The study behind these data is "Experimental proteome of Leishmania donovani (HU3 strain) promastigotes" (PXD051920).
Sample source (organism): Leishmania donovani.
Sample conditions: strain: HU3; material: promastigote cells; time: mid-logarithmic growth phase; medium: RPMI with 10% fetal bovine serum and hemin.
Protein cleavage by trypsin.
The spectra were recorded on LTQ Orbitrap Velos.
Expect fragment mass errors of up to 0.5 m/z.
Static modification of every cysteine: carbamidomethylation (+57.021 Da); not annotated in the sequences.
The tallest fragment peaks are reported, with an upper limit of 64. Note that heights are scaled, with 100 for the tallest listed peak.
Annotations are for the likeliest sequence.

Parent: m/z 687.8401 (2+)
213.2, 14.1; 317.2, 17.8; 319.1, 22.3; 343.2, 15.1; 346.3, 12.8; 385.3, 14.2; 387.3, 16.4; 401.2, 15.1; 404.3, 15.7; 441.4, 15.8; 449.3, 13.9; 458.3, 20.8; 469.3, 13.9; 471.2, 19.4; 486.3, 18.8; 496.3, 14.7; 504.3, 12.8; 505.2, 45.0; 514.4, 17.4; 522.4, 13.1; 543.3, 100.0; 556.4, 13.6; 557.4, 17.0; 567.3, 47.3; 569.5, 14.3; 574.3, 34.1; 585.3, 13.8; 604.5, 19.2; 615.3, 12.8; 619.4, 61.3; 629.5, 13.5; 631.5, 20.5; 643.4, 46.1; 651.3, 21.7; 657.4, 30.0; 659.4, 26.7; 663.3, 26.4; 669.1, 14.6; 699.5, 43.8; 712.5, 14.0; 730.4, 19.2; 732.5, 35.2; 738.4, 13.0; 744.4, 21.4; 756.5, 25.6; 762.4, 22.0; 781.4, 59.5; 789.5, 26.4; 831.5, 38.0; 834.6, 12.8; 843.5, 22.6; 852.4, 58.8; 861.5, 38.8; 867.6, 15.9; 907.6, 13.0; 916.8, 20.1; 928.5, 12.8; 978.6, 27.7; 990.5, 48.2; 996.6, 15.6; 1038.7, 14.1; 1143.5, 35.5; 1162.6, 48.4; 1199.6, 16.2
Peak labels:
mz,ion
319.1,y3
505.2,y4
619.4,y5
732.5,y6
861.5,y7
990.5,y8
385.3,b4
514.4,b5
643.4,b6
756.5,b7
1143.5,b10
843.5,y7-H2O
496.3,b5-H2O
738.4,b7-H2O
852.4,b8-H2O
486.3,a5
615.3,a6
Best hit: AEALEELNWSGR [99%]
Theoretical neutral mass: 1373.6575 Da | Error: +5.9 ppm | Matched intensity: 33% | Protein: GMP reductase (GMPR, E9BDA8) | Location: 113-124 | Species: Leishmania donovani